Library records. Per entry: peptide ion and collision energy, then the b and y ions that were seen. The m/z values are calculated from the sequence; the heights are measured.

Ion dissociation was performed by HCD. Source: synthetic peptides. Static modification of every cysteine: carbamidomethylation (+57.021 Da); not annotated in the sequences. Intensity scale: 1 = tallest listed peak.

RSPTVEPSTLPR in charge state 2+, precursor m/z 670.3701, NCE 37
175.119 (0.43) = y1
244.140 (0.45) = b2
272.172 (0.52) = y2
335.680 (0.05) = b6^2+
385.256 (0.13) = y3
442.241 (0.05) = b4
541.309 (0.23) = b5
573.336 (0.03) = y5
799.431 (0.31) = y7
854.437 (0.07) = b8
898.499 (0.19) = y8
955.484 (0.42) = b9
999.547 (0.13) = y9
1068.568 (0.47) = b10
1096.600 (1.00) = y10
1165.621 (0.21) = b11
1183.632 (0.71) = y11

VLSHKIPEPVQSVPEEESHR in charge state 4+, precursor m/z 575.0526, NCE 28
175.119 (0.04) = y1
200.109 (0.02) = y3^2+
213.160 (0.07) = b2
312.178 (0.02) = y2
329.151 (0.02) = y5^2+
339.719 (0.01) = b6^2+
388.245 (0.02) = b7^2+
399.210 (0.08) = y3
399.855 (0.01) = y10^3+
410.240 (0.04) = b11^3+
437.251 (0.02) = b4
439.250 (0.04) = b12^3+
442.199 (1.00) = y7^2+
452.766 (0.12) = b8^2+
465.228 (0.13) = y12^3+
491.733 (0.03) = y8^2+
501.293 (0.07) = b9^2+
528.253 (0.09) = y4
535.249 (0.02) = y9^2+
540.594 (0.02) = y14^3+
550.827 (0.14) = b10^2+
565.346 (0.05) = b5
599.278 (0.08) = y10^2+
614.856 (0.15) = b11^2+
648.813 (0.01) = y11^2+
657.295 (0.20) = y5
658.372 (0.33) = b12^2+
666.673 (0.01) = y17^3+
678.430 (0.12) = b6
695.684 (0.06) = y18^3+
697.339 (0.13) = y12^2+
707.906 (0.14) = b13^2+
733.378 (0.01) = y19^3+
786.338 (0.13) = y6
810.387 (0.04) = y14^2+
820.954 (0.01) = b15^2+
866.929 (0.01) = y15^2+
883.390 (0.99) = y7
904.525 (0.10) = b8
982.459 (0.02) = y8
1069.491 (0.04) = y9
1100.646 (0.02) = b10
1197.549 (0.01) = y10

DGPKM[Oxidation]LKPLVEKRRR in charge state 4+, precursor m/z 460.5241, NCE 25
173.056 (0.01) = b2
175.119 (0.03) = y1
308.212 (0.27) = y4^2+
351.893 (0.21) = y8^3+
393.713 (0.07) = b7^2+
398.203 (0.02) = b4
422.267 (0.02) = y6^2+
442.239 (0.02) = b8^2+
478.809 (0.04) = y7^2+
523.996 (0.02) = y12^3+
527.336 (1.00) = y8^2+
545.239 (0.03) = b5
555.659 (0.03) = b14^3+
556.347 (0.09) = y13^3+
575.354 (0.02) = y14^3+
612.836 (0.08) = b11^2+
658.323 (0.16) = b6
786.418 (0.02) = b7

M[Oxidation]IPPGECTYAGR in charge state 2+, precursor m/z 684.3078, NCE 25
175.119 (0.01) = y1
261.127 (0.05) = b2
358.180 (0.02) = b3
505.722 (0.02) = y9^2+
554.248 (1.00) = y10^2+
727.319 (0.01) = y6
913.383 (0.01) = y8
1010.436 (0.05) = y9
1107.489 (0.25) = y10

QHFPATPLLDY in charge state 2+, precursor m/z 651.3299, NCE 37
182.081 (0.53) = y1
266.125 (0.51) = b2
297.108 (0.46) = y2
341.669 (0.03) = b6^2+
390.195 (0.08) = b7^2+
410.192 (0.11) = y3
413.193 (1.00) = b3
446.737 (0.01) = b8^2+
510.246 (0.04) = b4
523.276 (0.01) = y4
581.283 (0.08) = b5
620.329 (0.09) = y5
682.331 (0.38) = b6
779.383 (0.01) = b7
792.414 (0.01) = y7
892.468 (0.15) = b8
1005.552 (0.01) = b9
1120.579 (0.01) = b10

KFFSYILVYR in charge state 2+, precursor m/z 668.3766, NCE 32
175.119 (0.11) = y1
276.171 (0.16) = b2
338.182 (0.07) = y2
423.239 (0.08) = b3
437.251 (0.08) = y3
510.271 (0.03) = b4
550.335 (0.18) = y4
663.419 (0.21) = y5
673.334 (0.03) = b5
786.419 (0.03) = b6
826.482 (0.23) = y6
899.503 (0.02) = b7
913.514 (0.54) = y7
998.571 (0.02) = b8
1060.583 (1.00) = y8
1161.634 (0.01) = b9
1207.651 (0.61) = y9

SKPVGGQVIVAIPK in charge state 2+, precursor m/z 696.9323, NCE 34
147.113 (0.12) = y1
216.134 (0.16) = b2
244.166 (1.00) = y2
313.187 (0.01) = b3
357.250 (0.05) = y3
377.216 (0.02) = b8^2+
412.255 (0.01) = b4
428.287 (0.05) = y4
433.758 (0.02) = b9^2+
469.277 (0.02) = b5
483.293 (0.01) = b10^2+
526.298 (0.03) = b6
527.355 (0.04) = y5
540.842 (0.01) = y11^2+
589.369 (0.31) = y12^2+
640.439 (0.04) = y6
653.416 (0.02) = y13^2+
654.357 (0.02) = b7
739.508 (0.03) = y7
753.425 (0.04) = b8
866.509 (0.05) = b9
924.588 (0.03) = y9
965.578 (0.03) = b10
981.609 (0.20) = y10
1036.615 (0.08) = b11
1080.678 (0.06) = y11
1149.699 (0.04) = b12
1177.730 (0.11) = y12

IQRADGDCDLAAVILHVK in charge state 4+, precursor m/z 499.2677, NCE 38
147.113 (0.37) = y1
242.150 (0.29) = b2
246.181 (0.25) = y2
305.208 (0.04) = y5^2+
354.742 (0.07) = y6^2+
378.685 (0.24) = b7^2+
383.240 (0.75) = y3
398.251 (0.15) = b3
458.701 (0.07) = b8^2+
469.288 (0.04) = b4
496.324 (0.81) = y4
516.214 (0.83) = b9^2+
584.315 (0.28) = b5
609.408 (0.75) = y5
641.337 (0.13) = b6
708.477 (0.41) = y6
756.363 (0.57) = b7
779.514 (0.40) = y7
850.551 (0.18) = y8
916.394 (0.05) = b8
1031.421 (1.00) = b9